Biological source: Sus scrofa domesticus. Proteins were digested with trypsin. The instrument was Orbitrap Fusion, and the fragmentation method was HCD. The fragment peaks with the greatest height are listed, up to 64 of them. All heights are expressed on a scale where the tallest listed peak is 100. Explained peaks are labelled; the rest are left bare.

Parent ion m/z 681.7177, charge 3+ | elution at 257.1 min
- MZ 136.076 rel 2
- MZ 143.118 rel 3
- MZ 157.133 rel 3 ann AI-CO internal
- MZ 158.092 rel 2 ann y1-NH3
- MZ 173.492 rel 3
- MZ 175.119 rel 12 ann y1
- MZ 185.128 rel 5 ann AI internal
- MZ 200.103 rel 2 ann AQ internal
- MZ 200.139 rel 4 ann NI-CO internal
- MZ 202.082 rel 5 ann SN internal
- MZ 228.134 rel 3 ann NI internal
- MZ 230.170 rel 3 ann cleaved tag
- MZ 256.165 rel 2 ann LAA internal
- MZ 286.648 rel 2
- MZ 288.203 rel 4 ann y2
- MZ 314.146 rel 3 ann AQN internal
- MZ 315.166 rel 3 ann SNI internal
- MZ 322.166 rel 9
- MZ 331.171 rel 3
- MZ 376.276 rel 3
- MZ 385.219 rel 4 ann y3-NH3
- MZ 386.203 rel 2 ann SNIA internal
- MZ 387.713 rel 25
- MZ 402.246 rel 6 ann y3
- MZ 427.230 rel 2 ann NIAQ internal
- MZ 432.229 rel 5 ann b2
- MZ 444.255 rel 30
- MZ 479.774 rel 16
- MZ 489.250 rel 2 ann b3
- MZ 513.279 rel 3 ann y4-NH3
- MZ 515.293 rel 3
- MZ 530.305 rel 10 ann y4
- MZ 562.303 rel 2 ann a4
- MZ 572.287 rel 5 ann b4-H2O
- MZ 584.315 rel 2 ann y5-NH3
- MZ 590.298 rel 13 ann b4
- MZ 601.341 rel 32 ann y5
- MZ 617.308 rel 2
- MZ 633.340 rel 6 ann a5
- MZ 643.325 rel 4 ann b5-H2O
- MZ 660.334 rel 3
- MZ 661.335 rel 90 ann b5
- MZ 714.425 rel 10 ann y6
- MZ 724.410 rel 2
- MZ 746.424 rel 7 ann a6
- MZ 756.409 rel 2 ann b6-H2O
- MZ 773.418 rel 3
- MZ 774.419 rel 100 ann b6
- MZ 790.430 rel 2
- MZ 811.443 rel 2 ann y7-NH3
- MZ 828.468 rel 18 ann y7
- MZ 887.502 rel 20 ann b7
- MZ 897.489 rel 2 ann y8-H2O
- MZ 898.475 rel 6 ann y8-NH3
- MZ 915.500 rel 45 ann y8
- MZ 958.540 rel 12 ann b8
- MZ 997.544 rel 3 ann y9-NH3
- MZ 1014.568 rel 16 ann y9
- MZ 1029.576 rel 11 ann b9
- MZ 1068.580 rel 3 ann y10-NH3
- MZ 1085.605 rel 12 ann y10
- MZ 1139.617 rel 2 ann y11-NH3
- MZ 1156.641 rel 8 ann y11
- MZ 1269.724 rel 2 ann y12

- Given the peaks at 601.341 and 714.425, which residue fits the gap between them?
  The distance between the peaks is 113.084, which fits the residue mass of leucine or isoleucine (L/I), 113.084.

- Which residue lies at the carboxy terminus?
  That is arginine (R).

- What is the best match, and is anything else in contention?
  [TMT6plex]-SDGTAILAAVSNIAQNIR
Probability: 99%

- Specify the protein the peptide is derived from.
  NADH-ubiquinone oxidoreductase 75 kDa subunit, mitochondrial (NDUFS1, A0A8D1AAL8), residues 506 to 523 (shared; other genes: 2).

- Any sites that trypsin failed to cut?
  No site was missed.

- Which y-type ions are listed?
  y1, y2, y3, y4, y5, y6, y7, y8, y9, y10, y11 and y12.